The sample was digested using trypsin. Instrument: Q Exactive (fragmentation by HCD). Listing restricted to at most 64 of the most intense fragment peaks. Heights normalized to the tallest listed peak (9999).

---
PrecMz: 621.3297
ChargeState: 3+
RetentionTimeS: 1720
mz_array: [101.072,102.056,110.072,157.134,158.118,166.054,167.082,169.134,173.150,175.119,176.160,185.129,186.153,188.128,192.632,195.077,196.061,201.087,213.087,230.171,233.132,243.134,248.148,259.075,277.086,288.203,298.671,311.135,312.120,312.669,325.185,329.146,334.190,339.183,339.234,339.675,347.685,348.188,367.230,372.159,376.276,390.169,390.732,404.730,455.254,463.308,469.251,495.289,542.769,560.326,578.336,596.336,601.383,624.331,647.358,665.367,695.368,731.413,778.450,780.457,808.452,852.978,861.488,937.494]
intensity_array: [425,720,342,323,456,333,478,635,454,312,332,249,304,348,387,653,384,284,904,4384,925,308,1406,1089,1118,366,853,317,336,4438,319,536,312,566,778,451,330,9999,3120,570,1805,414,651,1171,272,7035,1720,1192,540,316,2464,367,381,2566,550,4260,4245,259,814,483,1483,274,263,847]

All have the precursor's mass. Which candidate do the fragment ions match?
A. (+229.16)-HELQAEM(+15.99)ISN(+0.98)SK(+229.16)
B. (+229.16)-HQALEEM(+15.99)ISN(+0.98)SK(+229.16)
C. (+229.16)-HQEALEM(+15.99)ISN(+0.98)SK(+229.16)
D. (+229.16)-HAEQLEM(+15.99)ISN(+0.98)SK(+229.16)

Select C ((+229.16)-HQEALEM(+15.99)ISN(+0.98)SK(+229.16)). A count of matched b and y ions gives 11 for A, 13 for B, 17 for C and 13 for D.

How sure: confident
Ion assignments: b4^2 at 348.188 | y2 at 463.308 | b3^2 at 312.669 | cleaved tag at 230.171 | y4 at 665.367 | b4 at 695.368 | b1 at 367.230 | b3 at 624.331 | y3 at 578.336 | y1 at 376.276 | b6^2 at 469.251 | b5 at 808.452 | b2^2 at 248.148 | b2 at 495.289 | b5^2 at 404.730 | internal EM(+15.99) at 277.086 | internal EM(+15.99)-18 at 259.075 | b6 at 937.494 | y5 at 778.450 | a1 at 339.234 | E immonium at 102.056 | internal LEM(+15.99)-18 at 372.159 | b4-18^2 at 339.183 | y4-18 at 647.358 | b7^2 at 542.769 | internal QEA at 329.146 | a5 at 780.457 | b4-17^2 at 339.675 | Q immonium at 101.072 | internal LEM(+15.99) at 390.169 | a3 at 596.336 | H immonium at 110.072 | internal AL-28 at 157.134 | internal QEA-18 at 311.135 | y3-18 at 560.326 | internal LE at 243.134 | internal EA at 201.087 | y6-64 at 861.488 | internal AL at 185.129